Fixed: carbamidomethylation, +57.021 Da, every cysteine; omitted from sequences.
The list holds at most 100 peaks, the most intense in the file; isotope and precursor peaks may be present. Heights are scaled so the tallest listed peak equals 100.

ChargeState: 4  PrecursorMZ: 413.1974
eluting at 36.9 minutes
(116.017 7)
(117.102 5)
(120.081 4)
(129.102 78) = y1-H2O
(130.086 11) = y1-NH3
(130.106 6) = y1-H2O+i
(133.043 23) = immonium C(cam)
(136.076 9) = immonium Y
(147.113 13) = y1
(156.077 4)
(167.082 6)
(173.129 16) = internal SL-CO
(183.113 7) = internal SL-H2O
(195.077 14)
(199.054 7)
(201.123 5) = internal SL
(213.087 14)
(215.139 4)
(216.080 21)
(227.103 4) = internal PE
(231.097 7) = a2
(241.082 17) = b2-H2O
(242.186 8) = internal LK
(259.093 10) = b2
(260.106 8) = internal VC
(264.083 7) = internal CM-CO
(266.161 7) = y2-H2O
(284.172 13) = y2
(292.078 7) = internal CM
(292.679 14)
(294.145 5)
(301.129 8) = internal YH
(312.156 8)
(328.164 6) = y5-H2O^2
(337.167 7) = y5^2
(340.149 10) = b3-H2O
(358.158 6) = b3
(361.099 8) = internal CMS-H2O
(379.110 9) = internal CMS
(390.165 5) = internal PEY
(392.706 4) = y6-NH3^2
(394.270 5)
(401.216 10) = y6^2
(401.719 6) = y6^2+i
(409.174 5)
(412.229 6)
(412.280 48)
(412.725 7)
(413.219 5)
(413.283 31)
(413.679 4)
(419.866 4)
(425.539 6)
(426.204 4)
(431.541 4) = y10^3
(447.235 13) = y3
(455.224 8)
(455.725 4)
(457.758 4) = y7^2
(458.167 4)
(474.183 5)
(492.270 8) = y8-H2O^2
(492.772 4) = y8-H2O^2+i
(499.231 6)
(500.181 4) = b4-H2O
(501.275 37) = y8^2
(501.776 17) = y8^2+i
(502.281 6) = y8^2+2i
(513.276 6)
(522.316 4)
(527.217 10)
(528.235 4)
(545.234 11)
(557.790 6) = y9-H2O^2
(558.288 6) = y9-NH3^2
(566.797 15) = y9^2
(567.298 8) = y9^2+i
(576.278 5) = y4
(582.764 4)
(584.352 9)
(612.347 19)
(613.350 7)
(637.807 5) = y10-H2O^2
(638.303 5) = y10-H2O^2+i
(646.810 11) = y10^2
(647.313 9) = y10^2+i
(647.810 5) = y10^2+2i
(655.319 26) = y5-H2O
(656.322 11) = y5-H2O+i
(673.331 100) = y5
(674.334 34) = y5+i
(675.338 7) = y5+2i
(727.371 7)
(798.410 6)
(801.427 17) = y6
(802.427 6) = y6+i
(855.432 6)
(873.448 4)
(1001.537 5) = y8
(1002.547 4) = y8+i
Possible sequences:
1. EEVCMSLKPEYHK (confident)
Modifications: only the fixed ones
Calculated mass: 1648.7589 Da
Bonds covered: 11 of 12
Protein: PHD finger protein 3 (PHF3, Q92576)
Position in protein: 183-195
Organism: Homo sapiens
Probable co-eluting peptide: AIRDGVIEASINHEK/4 at m/z 413.73, with b5 513.276, b6 612.347, y6 727.371, y7 798.410

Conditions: Organism: Homo sapiens. Experimental condition: strain: U2OS; treatment: hydroxyurea; time: 2 h; extract: His10-SUMO-2 conjugate purification (denaturing). Enzyme: trypsin. Fragmentation was carried out by HCD.